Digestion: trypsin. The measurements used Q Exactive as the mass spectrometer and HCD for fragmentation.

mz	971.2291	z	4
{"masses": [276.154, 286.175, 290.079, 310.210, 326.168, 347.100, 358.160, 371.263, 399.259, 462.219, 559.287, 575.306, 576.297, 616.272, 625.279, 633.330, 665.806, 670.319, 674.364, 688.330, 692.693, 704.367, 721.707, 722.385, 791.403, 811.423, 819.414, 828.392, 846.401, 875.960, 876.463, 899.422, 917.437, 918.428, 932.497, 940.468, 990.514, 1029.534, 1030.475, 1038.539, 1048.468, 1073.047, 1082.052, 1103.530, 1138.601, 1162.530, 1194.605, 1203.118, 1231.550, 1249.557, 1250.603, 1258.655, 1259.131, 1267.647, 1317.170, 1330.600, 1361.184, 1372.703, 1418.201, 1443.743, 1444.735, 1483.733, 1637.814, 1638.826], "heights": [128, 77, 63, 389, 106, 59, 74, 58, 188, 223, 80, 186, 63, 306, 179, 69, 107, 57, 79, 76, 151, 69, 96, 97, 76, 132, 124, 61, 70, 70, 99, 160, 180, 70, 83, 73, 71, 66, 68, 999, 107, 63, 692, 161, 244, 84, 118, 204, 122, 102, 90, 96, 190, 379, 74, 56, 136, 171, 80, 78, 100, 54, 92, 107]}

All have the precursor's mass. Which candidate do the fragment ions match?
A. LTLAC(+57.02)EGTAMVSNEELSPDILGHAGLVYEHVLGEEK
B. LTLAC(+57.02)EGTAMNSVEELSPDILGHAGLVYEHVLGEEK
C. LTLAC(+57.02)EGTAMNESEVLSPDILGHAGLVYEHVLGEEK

B fits best. b and y ions matched in the spectrum: 27 for A, 30 for B and 26 for C.

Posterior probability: 0.99
Annotation: 276.154: y2; 286.175: TLA internal; 290.079: C(+57.02)E internal; 310.210: b3-H2O; 326.168: PDI internal; 347.100: C(+57.02)EG internal; 358.160: VEE internal; 371.263: a4; 399.259: b4; 462.219: y4; 559.287: b5; 575.306: y5; 633.330: PDILGH internal; 670.319: b6-H2O; 674.364: y6; 688.330: b6; 692.693: y19 3+; 721.707: y20 3+; 722.385: y13 2+; 811.423: y7; 819.414: y15 2+; 828.392: b8-H2O; 846.401: b8; 875.960: y16 2+; 876.463: y16 2+ M+1; 899.422: b9-H2O; 917.437: b9; 932.497: y17 2+; 940.468: y8; 1029.534: y19-H2O 2+; 1030.475: b10-H2O; 1038.539: y19 2+; 1048.468: b10; 1073.047: y20-H2O 2+; 1082.052: y20 2+; 1103.530: y9; 1138.601: y21 2+; 1162.530: b11; 1194.605: y22-NH3 2+; 1203.118: y22 2+; 1231.550: b12-H2O; 1249.557: b12; 1259.131: y23-NH3 2+; 1267.647: y23 2+; 1317.170: y24 2+; 1330.600: b13-H2O; 1372.703: y12; 1443.743: y13; 1444.735: y13 M+1; 1637.814: y15; 1638.826: y15 M+1